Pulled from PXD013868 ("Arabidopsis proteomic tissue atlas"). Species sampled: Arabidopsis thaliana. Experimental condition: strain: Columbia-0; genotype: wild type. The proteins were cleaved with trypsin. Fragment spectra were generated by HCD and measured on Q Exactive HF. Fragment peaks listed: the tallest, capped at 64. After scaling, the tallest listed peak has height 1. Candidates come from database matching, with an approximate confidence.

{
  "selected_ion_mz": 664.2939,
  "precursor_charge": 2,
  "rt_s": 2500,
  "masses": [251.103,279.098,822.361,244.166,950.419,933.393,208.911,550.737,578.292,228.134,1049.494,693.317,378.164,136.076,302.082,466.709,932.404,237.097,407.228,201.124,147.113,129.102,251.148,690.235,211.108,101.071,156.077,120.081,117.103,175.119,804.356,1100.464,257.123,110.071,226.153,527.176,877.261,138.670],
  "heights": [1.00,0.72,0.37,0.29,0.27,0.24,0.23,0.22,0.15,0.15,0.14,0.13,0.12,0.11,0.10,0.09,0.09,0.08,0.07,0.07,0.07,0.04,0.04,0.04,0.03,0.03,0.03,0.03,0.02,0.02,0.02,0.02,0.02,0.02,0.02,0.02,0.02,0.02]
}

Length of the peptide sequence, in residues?
It contains 11 residues.

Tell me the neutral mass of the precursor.
M = (m/z − 1.00728) × 2 = 1326.573 Da.

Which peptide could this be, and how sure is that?
DYVQEDGNYPK
Est. probability: 99%

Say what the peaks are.
101.071 Imm-Q; 129.102 y1-H2O; 136.076 Imm-Y; 147.113 y1; 226.153 y2-H2O; 228.134 int. VQ; 244.166 y2; 251.103 a2; 279.098 b2; 378.164 b3; 407.228 y3; 466.709 y8-H2O^2; 578.292 y5; 693.317 y6; 804.356 y7-H2O; 822.361 y7; 932.404 y8-H2O; 933.393 y8-NH3; 950.419 y8; 1049.494 y9

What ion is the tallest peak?
Peak at m/z 251.103, assigned a2: the first 2 residues (DY), charge 1+, minus CO.

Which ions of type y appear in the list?
y1, y2, y3, y5, y6, y7, y8 and y9.